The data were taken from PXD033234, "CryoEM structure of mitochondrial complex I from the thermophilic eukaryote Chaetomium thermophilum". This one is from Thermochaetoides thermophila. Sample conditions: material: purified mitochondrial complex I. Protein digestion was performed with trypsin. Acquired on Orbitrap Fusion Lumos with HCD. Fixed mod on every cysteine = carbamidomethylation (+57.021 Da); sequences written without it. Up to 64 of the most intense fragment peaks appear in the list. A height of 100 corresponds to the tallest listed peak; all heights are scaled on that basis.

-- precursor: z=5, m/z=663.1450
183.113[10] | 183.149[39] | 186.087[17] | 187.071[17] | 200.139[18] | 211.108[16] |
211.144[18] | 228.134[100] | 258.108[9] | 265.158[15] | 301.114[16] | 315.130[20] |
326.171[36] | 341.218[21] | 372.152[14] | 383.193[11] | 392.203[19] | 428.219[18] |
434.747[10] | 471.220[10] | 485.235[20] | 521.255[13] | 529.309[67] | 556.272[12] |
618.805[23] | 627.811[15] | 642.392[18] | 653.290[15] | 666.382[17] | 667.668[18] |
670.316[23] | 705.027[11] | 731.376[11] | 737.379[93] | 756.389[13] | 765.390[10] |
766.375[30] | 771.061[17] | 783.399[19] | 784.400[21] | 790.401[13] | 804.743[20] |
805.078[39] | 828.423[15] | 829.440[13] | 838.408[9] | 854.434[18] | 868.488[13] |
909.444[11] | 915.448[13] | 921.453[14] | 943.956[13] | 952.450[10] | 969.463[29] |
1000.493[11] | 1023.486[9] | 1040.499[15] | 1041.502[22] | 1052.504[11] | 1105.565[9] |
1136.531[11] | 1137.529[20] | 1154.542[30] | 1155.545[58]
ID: unknown
Neutral mass: 3310.689 Da